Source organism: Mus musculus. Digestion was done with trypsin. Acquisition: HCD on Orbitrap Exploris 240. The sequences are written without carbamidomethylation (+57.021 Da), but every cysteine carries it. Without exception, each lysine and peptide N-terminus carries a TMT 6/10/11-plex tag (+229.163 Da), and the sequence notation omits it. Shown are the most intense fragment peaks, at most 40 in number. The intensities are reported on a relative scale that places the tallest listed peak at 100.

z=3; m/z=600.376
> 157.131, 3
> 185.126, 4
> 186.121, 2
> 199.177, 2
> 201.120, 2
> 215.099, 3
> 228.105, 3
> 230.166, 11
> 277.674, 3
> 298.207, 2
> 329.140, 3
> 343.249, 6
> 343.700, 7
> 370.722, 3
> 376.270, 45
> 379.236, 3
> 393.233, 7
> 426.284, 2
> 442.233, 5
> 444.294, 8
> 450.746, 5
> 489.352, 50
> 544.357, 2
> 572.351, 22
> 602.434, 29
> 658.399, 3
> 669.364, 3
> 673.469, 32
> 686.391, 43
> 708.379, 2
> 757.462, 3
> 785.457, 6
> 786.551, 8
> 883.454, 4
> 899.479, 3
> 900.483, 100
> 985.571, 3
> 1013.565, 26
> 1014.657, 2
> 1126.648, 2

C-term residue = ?
It is lysine (K).

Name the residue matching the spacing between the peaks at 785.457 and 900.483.
Gap 115.026: aspartate (D), residue mass 115.027.

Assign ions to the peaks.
{"y1 +K": 376.27, "y2 +L": 489.35, "y3 +L": 602.43, "y4 +A": 673.47, "y5 +L": 786.55, "y7 +DL": 1014.66, "b1 +L": 343.25, "b2 +T": 444.29, "b3 +Q": 572.35, "b4 +N": 686.39, "b5 +V": 785.46, "b6 +D": 900.48, "b7 +L": 1013.57, "b8 +L": 1126.65, "b2-H2O": 426.28, "b4-NH3": 669.36, "b6-NH3": 883.45, "a3": 544.36, "a4": 658.40, "a5": 757.46, "a7": 985.57, "int LA-CO": 157.13, "int LA": 185.13, "int VD": 215.10, "int LLA": 298.21, "int NVD": 329.14, "tag ion": 230.17}

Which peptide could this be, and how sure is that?
LTQNVDLLALLK
Estimated confidence: 0.99

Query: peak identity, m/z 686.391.
The ion b4 accounts for m/z 686.391: the first 4 residues (LTQN), charge 1+.

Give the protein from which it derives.
Dedicator of cytokinesis protein 3 (Dock3, Q8CIQ7), residues 602 to 613.

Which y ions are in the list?
y1, y2, y3, y4, y5 and y7.